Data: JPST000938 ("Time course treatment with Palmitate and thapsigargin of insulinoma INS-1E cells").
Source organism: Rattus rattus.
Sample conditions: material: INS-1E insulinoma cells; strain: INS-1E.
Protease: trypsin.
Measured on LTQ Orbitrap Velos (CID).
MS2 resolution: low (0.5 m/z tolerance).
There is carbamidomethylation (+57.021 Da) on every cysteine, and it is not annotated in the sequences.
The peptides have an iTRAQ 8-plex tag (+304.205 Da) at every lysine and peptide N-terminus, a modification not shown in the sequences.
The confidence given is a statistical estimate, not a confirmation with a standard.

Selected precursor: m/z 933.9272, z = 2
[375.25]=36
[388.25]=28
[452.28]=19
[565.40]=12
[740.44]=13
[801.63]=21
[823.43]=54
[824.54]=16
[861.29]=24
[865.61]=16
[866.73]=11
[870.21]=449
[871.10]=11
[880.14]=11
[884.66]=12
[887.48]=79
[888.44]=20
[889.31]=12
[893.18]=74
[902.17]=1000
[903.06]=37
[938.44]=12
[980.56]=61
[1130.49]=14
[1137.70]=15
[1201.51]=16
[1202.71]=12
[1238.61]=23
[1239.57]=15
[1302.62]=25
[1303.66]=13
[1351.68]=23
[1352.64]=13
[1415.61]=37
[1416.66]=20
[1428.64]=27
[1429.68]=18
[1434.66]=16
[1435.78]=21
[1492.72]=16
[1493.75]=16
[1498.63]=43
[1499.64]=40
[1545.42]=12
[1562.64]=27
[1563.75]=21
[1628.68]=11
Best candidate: M[Oxidation]LTAQDM[Oxidation]SYDEAR
Certainty: 0.99
Chemical formula: C69[13C]7H123N20[15N]O29S2
Explained intensity: 13%
Cleavages seen: 4 of 12
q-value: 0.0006
Source protein: Spectrin beta chain (Sptbn1, A6JQC5)
Neutral mass: 1865.840 Da
Ions assigned: y3 = 375.25, b2 = 565.40, y7 = 887.48, y7 isotope = 888.44, b6 = 980.56, y11 = 1302.62, y11 isotope = 1303.66, y12 = 1415.61, y12 isotope = 1416.66, b10 = 1492.72, b10 isotope = 1493.75